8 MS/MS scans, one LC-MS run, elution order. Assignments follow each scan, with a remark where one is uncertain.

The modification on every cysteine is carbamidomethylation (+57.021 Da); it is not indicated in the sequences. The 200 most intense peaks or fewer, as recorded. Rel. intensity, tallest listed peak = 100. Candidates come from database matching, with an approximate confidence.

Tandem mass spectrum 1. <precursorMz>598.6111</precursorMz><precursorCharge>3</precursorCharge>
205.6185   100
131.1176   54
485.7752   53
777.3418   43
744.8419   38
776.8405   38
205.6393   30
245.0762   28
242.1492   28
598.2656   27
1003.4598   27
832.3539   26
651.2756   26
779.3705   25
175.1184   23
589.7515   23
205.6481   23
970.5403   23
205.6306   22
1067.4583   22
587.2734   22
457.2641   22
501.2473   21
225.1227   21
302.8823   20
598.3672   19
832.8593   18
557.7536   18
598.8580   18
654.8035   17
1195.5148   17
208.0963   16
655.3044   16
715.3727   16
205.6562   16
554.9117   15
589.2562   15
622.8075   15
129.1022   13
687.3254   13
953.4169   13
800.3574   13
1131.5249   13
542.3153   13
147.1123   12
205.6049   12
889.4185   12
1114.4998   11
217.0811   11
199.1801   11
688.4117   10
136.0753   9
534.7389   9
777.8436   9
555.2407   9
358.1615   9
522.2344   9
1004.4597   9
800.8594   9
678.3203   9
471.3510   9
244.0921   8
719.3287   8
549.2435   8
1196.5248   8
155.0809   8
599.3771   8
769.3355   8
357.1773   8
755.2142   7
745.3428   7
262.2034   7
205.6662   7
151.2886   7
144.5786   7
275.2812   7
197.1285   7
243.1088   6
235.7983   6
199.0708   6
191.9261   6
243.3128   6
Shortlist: unassigned
Measured neutral mass: 1792.811 Da

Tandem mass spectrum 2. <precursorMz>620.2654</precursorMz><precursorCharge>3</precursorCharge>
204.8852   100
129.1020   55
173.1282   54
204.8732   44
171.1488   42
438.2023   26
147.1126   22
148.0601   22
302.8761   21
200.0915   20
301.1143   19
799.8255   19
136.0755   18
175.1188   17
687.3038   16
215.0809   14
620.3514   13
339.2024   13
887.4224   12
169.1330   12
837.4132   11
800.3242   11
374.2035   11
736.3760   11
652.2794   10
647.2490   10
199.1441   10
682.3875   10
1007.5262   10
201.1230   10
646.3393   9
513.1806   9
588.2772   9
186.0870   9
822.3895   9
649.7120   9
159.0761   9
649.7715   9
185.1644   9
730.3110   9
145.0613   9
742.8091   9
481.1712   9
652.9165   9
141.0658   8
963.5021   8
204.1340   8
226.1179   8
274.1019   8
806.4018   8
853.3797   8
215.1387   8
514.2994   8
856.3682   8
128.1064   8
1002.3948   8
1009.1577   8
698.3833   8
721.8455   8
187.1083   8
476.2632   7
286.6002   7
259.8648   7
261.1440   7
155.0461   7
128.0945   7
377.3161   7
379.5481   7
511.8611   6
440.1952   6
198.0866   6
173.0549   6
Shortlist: {"DGQVINETSQHHDDLE with a sodium ion in place of a proton (+21.982 Da) (unlocalised)": 0.40}
Measured neutral mass: 1857.774 Da
Ion assignments: 145.0613 is a2, 148.0601 is y1, 155.0461 is b2-H2O, 173.0549 is b2, 261.1440 is y2, 301.1143 is b3, 513.1806 is y4, 730.3110 is y12(2+), 799.8255 is b14(2+), 800.3242 is b14(2+) isotope, 856.3682 is b15(2+), 1002.3948 is y8

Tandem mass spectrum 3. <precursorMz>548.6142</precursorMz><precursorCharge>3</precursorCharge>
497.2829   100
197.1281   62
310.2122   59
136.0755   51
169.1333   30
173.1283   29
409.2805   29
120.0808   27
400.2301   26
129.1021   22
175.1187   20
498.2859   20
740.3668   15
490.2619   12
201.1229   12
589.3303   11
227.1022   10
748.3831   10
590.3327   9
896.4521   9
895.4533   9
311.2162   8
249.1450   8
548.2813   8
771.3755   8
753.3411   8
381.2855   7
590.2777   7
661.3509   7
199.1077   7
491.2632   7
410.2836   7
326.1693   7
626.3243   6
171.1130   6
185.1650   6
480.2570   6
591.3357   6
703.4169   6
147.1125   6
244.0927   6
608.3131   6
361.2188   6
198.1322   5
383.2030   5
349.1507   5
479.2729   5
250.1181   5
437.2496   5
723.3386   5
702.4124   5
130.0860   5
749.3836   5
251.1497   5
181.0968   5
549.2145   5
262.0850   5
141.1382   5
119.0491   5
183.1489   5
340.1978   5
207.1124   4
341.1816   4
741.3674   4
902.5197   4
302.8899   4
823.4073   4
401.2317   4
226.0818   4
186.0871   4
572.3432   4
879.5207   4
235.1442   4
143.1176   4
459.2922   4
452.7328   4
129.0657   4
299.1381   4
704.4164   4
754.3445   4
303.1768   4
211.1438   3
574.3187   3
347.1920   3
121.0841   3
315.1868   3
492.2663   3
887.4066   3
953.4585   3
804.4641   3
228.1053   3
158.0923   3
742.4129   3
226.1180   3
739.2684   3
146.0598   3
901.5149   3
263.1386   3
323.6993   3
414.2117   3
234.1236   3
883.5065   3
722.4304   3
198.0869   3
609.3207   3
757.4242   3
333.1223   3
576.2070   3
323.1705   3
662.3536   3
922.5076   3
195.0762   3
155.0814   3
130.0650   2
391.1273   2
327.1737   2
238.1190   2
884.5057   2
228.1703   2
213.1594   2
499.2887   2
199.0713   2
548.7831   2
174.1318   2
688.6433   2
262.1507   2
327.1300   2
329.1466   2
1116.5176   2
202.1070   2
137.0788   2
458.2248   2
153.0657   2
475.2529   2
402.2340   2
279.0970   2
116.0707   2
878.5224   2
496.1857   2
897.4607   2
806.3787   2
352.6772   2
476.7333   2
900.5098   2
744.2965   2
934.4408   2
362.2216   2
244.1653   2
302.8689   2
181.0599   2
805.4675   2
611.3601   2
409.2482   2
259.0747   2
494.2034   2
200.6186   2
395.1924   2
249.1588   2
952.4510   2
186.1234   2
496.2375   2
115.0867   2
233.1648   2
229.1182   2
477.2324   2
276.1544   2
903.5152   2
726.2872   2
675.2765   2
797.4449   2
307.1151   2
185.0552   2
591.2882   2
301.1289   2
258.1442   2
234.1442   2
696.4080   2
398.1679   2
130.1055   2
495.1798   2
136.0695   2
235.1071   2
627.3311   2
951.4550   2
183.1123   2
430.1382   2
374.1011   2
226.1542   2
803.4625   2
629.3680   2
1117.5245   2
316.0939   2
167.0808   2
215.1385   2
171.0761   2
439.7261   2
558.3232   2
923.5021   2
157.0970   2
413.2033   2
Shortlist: {"[Delta:H(2)C(2)]-VALVYGQM[Oxidation]NEPPGAR": 0.90}
Monoisotopic mass: 1642.8137 Da
Bonds covered: 12 of 14
Measured neutral mass: 1642.821 Da
Ion assignments: 129.0657 is internal-GA, 136.0755 is immonium Y, 137.0788 is immonium Y isotope, 155.0814 is internal-PG, 158.0923 is y1-NH3, 169.1333 is a2, 175.1187 is y1, 185.1650 is internal-LV-CO, 186.0871 is internal-GQ, 197.1281 is b2, 198.1322 is b2 isotope, 199.1077 is internal-EP-CO, 200.6186 is y4(2+), 213.1594 is internal-LV, 226.0818 is internal-NE-H2O, 226.1180 is internal-PGA, 227.1022 is internal-EP, 228.1053 is internal-EP isotope, 235.1442 is internal-VY-CO, 244.0927 is internal-NE, 249.1450 is y5(2+), 262.0850 is internal-M[Oxidation]N, 263.1386 is internal-VY, 303.1768 is y3, 310.2122 is b3, 311.2162 is b3 isotope, 323.1705 is internal-PPGA, 333.1223 is internal-GQM[Oxidation], 349.1507 is internal-YGQ, 381.2855 is a4, 383.2030 is y4-NH3, 391.1273 is internal-M[Oxidation]NE, 400.2301 is y4, 401.2317 is y4 isotope, 402.2340 is y4 2nd isotope, 409.2805 is b4, 410.2836 is b4 isotope, 480.2570 is y5-NH3, 496.1857 is internal-YGQM[Oxidation], 497.2829 is y5, 498.2859 is y5 isotope, 499.2887 is y5 2nd isotope, 572.3432 is b5, 608.3131 is y6-H2O, 609.3207 is y6-H2O isotope, 611.3601 is b6-H2O, 626.3243 is y6, 627.3311 is y6 isotope, 629.3680 is b6, 723.3386 is y7-NH3, 740.3668 is y7, 741.3674 is y7 isotope, 757.4242 is b7, 823.4073 is y8-CH4SO, 887.4066 is y8

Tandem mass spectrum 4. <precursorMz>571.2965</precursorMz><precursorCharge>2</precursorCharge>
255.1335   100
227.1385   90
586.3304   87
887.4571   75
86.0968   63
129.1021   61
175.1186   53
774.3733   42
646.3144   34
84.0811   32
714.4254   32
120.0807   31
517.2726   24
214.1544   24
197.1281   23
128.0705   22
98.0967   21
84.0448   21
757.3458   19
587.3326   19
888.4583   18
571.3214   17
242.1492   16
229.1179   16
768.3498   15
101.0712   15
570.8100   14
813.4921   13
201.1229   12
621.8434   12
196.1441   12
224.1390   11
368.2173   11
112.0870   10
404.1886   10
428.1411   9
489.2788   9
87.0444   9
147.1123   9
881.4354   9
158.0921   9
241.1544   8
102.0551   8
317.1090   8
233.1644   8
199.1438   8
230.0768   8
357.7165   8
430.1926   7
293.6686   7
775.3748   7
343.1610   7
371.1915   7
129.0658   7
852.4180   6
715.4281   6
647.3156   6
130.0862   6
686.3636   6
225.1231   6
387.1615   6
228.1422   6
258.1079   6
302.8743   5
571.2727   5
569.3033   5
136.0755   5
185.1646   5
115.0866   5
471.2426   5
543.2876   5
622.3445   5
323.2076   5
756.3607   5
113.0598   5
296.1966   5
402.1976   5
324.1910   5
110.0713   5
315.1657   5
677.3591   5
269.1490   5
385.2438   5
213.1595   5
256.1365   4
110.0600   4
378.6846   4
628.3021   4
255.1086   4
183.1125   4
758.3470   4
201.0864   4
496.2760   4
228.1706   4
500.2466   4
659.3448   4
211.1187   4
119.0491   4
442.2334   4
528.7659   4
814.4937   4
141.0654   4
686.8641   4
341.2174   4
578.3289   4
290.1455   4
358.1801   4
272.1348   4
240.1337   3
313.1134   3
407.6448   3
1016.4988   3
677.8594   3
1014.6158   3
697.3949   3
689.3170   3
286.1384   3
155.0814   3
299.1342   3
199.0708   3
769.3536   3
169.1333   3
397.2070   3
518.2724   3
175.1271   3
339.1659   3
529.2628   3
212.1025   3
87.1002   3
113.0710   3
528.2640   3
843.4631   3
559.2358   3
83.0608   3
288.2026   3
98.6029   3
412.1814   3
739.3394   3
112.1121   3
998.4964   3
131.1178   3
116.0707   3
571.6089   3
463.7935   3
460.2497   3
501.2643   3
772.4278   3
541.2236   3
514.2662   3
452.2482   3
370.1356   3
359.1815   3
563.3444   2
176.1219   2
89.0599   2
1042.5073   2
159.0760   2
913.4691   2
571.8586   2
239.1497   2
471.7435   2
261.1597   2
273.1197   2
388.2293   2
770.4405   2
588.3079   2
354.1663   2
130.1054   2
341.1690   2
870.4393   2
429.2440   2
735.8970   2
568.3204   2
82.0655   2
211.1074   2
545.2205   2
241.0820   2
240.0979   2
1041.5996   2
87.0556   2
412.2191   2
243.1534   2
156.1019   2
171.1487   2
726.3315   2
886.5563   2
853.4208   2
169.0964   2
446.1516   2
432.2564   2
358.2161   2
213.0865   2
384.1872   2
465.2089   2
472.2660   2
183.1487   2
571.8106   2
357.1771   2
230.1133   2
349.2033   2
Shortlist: {"[Delta:H(2)C(2)]-VELQELNDR": 0.90}
Monoisotopic mass: 1140.5775 Da
Bonds covered: 8 of 8
Measured neutral mass: 1140.578 Da
Ion assignments: 84.0448 is immonium E-H2O, 86.0968 is immonium L/I, 87.0556 is immonium N, 87.1002 is immonium L/I isotope, 98.0967 is a1, 101.0712 is immonium Q, 102.0551 is immonium E, 112.0870 is immonium R-NH3, 158.0921 is y1-NH3, 175.1186 is y1, 176.1219 is y1 isotope, 214.1544 is internal-LQ-CO, 227.1385 is a2, 228.1422 is a2 isotope, 230.0768 is internal-ND, 230.1133 is internal-QE-CO, 240.0979 is internal-QE-H2O, 242.1492 is internal-LQ, 243.1534 is internal-LQ isotope, 255.1335 is b2, 256.1365 is b2 isotope, 258.1079 is internal-QE, 272.1348 is y2-H2O, 273.1197 is y2-NH3, 290.1455 is y2, 339.1659 is internal-ELN-H2O, 343.1610 is internal-LND, 357.1771 is internal-ELN, 368.2173 is b3, 371.1915 is internal-ELQ, 378.6846 is y6-H2O(2+), 387.1615 is y3-NH3, 404.1886 is y3, 496.2760 is b4, 500.2466 is y4-NH3, 517.2726 is y4, 518.2724 is y4 isotope, 628.3021 is y5-H2O, 646.3144 is y5, 647.3156 is y5 isotope, 756.3607 is y6-H2O, 757.3458 is y6-NH3, 758.3470 is y6-NH3 isotope, 774.3733 is y6, 775.3748 is y6 isotope, 887.4571 is y7, 888.4583 is y7 isotope, 998.4964 is y8-H2O, 1016.4988 is y8

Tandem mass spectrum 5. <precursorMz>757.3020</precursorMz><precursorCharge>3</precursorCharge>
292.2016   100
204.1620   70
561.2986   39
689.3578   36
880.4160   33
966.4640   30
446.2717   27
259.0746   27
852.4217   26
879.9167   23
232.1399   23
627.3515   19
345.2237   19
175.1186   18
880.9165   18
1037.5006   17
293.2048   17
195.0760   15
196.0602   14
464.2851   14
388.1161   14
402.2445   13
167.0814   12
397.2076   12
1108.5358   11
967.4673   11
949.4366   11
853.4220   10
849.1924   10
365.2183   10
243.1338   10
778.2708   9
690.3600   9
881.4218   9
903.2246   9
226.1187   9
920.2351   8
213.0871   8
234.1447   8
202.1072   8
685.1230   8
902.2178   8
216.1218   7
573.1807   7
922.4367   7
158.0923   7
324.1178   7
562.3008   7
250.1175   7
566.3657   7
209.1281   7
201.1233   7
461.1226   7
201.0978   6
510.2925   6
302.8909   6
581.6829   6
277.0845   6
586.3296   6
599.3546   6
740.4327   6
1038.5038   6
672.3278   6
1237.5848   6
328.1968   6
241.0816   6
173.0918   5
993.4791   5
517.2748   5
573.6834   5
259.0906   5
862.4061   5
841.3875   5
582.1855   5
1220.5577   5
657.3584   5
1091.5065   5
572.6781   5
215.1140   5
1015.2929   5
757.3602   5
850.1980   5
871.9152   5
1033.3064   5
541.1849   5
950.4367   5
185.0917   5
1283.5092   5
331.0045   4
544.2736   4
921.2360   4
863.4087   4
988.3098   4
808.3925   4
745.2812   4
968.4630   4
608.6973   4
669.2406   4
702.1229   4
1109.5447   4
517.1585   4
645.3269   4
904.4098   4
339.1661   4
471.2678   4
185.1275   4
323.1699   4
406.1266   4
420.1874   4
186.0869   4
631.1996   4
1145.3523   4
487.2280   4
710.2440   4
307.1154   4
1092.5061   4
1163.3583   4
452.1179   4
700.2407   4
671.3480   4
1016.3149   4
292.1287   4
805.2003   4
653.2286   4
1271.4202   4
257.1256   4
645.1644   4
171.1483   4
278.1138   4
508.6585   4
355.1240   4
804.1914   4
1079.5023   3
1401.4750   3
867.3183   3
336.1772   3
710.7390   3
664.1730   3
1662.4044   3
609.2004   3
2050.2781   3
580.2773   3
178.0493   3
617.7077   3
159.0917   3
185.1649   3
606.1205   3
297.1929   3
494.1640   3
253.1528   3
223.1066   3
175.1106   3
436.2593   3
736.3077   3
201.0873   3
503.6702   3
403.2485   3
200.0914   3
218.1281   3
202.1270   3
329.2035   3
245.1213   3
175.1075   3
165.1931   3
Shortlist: {"EM[Oxidation]EENFALEAANYQDTIGR with an iron(III) ion in place of three protons (+52.911 Da); the site is not settled": 0.90}
Measured neutral mass: 2268.884 Da
Ion assignments: 158.0923 is y1-NH3, 175.1186 is y1, 213.0871 is b2-CH4SO, 215.1140 is y2-NH3, 232.1399 is y2, 257.1256 is internal-AAN, 259.0746 is b2-H2O, 277.0845 is b2, 328.1968 is y3-NH3, 329.2035 is y3-NH3 isotope, 336.1772 is y6-H2O(2+), 345.2237 is y3, 388.1161 is b3-H2O, 406.1266 is b3, 420.1874 is internal-AANY, 446.2717 is y4, 544.2736 is y5-NH3, 561.2986 is y5, 562.3008 is y5 isotope, 671.3480 is y6-H2O, 672.3278 is y6-NH3, 689.3578 is y6, 690.3600 is y6 isotope, 702.1229 is b5, 849.1924 is b6, 850.1980 is b6 isotope, 852.4217 is y7, 853.4220 is y7 isotope, 902.2178 is b7-H2O, 903.2246 is b7-H2O isotope, 920.2351 is b7, 921.2360 is b7 isotope, 949.4366 is y8-NH3, 950.4367 is y8-NH3 isotope, 966.4640 is y8, 967.4673 is y8 isotope, 968.4630 is y8 2nd isotope, 1033.3064 is b8, 1037.5006 is y9, 1038.5038 is y9 isotope, 1091.5065 is y10-NH3, 1092.5061 is y10-NH3 isotope, 1108.5358 is y10, 1109.5447 is y10 isotope, 1220.5577 is y11-NH3, 1237.5848 is y11

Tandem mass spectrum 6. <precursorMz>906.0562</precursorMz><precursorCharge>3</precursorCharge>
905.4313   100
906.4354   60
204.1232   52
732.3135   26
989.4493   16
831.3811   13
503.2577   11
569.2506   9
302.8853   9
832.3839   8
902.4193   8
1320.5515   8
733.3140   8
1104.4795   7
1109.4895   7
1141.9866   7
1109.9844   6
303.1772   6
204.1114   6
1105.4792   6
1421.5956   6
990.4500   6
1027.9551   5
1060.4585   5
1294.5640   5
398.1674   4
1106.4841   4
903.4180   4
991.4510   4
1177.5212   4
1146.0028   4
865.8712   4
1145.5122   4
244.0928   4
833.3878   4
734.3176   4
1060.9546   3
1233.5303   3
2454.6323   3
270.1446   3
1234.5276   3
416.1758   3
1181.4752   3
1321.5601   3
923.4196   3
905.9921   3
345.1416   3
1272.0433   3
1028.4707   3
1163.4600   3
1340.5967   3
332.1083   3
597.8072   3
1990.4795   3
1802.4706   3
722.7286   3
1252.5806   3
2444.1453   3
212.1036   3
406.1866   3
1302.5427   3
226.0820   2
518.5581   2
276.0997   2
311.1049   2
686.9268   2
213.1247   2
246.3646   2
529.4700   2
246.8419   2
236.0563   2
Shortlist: {"SSSTAYM[Oxidation]ELSSLTSEDSAVYYCAR, carrying a sodium ion in place of a proton (+21.982 Da) at an undetermined site": 0.90}
Measured neutral mass: 2715.147 Da
Ion assignments: 244.0928 is b3-H2O, 311.1049 is internal-YM[Oxidation], 332.1083 is internal-SED, 345.1416 is b4-H2O, 406.1866 is y3, 416.1758 is b5-H2O, 569.2506 is y4, 732.3135 is y5, 733.3140 is y5 isotope, 734.3176 is y5 2nd isotope, 831.3811 is y6, 832.3839 is y6 isotope, 833.3878 is y6 2nd isotope, 902.4193 is y7, 903.4180 is y7 isotope, 989.4493 is y8, 990.4500 is y8 isotope, 991.4510 is y8 2nd isotope, 1060.4585 is y18(2+), 1060.9546 is y18(2+) isotope, 1104.4795 is y9, 1105.4792 is y9 isotope, 1106.4841 is y9 2nd isotope, 1109.9844 is y19-CH4SO(2+), 1141.9866 is y19(2+), 1233.5303 is y10, 1234.5276 is y10 isotope, 1302.5427 is y11-H2O, 1320.5515 is y11, 1321.5601 is y11 isotope, 1421.5956 is y12

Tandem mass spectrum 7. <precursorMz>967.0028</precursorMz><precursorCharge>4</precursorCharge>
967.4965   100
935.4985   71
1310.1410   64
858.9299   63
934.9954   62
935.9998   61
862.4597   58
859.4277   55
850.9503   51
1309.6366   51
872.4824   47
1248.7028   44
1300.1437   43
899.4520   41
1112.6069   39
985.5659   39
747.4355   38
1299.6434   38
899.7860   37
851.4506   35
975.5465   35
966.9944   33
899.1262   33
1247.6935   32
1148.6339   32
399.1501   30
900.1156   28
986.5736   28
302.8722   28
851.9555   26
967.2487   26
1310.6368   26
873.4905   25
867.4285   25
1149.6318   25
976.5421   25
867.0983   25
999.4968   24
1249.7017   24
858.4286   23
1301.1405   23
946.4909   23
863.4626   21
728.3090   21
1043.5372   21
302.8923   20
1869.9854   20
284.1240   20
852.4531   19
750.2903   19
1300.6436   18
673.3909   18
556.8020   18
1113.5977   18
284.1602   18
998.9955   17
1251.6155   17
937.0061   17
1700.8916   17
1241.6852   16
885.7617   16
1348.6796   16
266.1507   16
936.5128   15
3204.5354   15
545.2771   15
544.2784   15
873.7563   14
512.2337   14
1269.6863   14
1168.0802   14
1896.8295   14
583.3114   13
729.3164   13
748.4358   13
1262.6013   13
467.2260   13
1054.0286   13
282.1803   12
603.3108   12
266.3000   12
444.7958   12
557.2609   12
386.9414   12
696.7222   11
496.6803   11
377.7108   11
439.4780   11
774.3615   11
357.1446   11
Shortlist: {"KGSITSVQAIYVPADDLTDPAPATTFAHLDATTVLSR + a sodium ion in place of a proton (+21.982 Da) (site open)": 0.40}
Measured neutral mass: 3863.982 Da
Ion assignments: 266.1507 is internal-PAP, 284.1240 is internal-PAD, 399.1501 is internal-PADD, 512.2337 is internal-PADDL, 556.8020 is y10(2+), 673.3909 is b7, 747.4355 is y7, 748.4358 is y7 isotope, 850.9503 is y16(2+), 851.4506 is y16(2+) isotope, 851.9555 is y16(2+) 2nd isotope, 852.4531 is y16(2+) 3rd isotope, 862.4597 is y8, 863.4626 is y8 isotope, 872.4824 is b9, 873.4905 is b9 isotope, 934.9954 is y18(2+), 935.4985 is y18(2+) isotope, 935.9998 is y18(2+) 2nd isotope, 966.9944 is prec(4+), 967.2487 is prec(4+) isotope, 967.4965 is prec(4+) 2nd isotope, 975.5465 is y9, 976.5421 is y9 isotope, 985.5659 is b10, 986.5736 is b10 isotope, 998.9955 is b19(2+), 999.4968 is b19(2+) isotope, 1054.0286 is y20(2+), 1112.6069 is y10, 1148.6339 is b11, 1149.6318 is b11 isotope, 1168.0802 is y22(2+), 1247.6935 is b12, 1248.7028 is b12 isotope, 1249.7017 is b12 2nd isotope, 1309.6366 is y25(2+), 1310.1410 is y25(2+) isotope, 1310.6368 is y25(2+) 2nd isotope, 1700.8916 is y16

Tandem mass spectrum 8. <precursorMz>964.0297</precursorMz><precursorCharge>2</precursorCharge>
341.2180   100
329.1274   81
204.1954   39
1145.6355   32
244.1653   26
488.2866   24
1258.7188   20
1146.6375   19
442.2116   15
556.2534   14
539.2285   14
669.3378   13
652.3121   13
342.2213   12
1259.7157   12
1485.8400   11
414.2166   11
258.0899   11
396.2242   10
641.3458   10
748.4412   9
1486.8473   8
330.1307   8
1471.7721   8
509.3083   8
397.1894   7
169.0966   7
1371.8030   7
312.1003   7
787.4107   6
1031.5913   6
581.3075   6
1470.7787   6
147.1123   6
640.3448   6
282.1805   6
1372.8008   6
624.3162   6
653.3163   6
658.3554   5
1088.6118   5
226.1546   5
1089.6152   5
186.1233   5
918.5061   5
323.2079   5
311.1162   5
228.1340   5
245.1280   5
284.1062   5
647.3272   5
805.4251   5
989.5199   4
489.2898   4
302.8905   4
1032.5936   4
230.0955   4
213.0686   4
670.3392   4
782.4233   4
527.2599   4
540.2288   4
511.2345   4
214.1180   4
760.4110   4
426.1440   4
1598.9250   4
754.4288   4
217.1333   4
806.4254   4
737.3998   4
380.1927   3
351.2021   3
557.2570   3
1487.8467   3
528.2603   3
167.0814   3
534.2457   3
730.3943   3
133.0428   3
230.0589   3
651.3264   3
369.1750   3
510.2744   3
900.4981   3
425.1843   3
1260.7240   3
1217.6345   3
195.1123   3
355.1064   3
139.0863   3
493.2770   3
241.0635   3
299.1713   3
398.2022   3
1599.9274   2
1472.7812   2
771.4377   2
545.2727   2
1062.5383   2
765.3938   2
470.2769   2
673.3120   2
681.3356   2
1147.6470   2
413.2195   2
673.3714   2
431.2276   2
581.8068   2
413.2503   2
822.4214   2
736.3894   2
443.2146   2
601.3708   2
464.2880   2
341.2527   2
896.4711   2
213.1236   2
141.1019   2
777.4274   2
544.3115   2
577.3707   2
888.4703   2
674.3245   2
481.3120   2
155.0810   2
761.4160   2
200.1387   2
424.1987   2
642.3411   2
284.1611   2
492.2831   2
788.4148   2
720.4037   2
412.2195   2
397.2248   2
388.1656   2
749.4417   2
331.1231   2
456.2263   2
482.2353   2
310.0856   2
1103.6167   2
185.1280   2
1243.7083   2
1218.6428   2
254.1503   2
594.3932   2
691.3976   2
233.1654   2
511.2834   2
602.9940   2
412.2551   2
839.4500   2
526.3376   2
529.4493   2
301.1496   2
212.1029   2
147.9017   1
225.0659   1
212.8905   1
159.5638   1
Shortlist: {"CPALNLLGGPSVFIFPPK": 0.75}
Measured neutral mass: 1926.045 Da
Ion assignments: 133.0428 is a1, 141.1019 is internal-PA-CO, 147.1123 is y1, 155.0810 is internal-GP, 169.0966 is internal-PA, 185.1280 is internal-AL, 195.1123 is internal-PP, 200.1387 is internal-LN-CO, 212.1029 is internal-GGP, 217.1333 is internal-FP-CO, 226.1546 is y2-H2O, 228.1340 is internal-LN, 230.0955 is a2, 244.1653 is y2, 245.1280 is internal-FP, 258.0899 is b2, 282.1805 is internal-PAL, 284.1611 is internal-PSV, 299.1713 is internal-ALN, 311.1162 is b3-H2O, 323.2079 is y3-H2O, 329.1274 is b3, 330.1307 is b3 isotope, 341.2180 is y3, 342.2213 is y3 isotope, 396.2242 is internal-PALN, 397.2248 is internal-PALN isotope, 412.2551 is internal-ALNL, 414.2166 is a4, 424.1987 is b4-H2O, 431.2276 is internal-PSVF, 442.2116 is b4, 443.2146 is b4 isotope, 470.2769 is y4-H2O, 488.2866 is y4, 489.2898 is y4 isotope, 509.3083 is internal-PALNL, 528.2603 is a5, 539.2285 is b5-NH3, 540.2288 is b5-NH3 isotope, 544.3115 is internal-PSVFI, 556.2534 is b5, 557.2570 is b5 isotope, 601.3708 is y5, 641.3458 is a6, 651.3264 is b6-H2O, 652.3121 is b6-NH3, 653.3163 is b6-NH3 isotope, 669.3378 is b6, 670.3392 is b6 isotope, 748.4412 is y6, 749.4417 is y6 isotope, 754.4288 is a7, 765.3938 is b7-NH3, 782.4233 is b7, 822.4214 is b8-NH3, 839.4500 is b8, 896.4711 is b9, 1031.5913 is y9, 1032.5936 is y9 isotope, 1062.5383 is b11-H2O, 1088.6118 is y10, 1089.6152 is y10 isotope, 1145.6355 is y11, 1146.6375 is y11 isotope, 1147.6470 is y11 2nd isotope, 1258.7188 is y12, 1259.7157 is y12 isotope, 1260.7240 is y12 2nd isotope, 1371.8030 is y13, 1372.8008 is y13 isotope, 1485.8400 is y14, 1486.8473 is y14 isotope, 1487.8467 is y14 2nd isotope, 1598.9250 is y15, 1599.9274 is y15 isotope

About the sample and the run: In terms of species, the sample is from Mus musculus. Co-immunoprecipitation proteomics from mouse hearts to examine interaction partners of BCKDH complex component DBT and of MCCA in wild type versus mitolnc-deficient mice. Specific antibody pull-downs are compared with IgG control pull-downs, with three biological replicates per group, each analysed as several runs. The sample: treatment: IgG control pull-down. For digestion, trypsin was used. Precursors were fragmented using HCD; instrument: Q Exactive.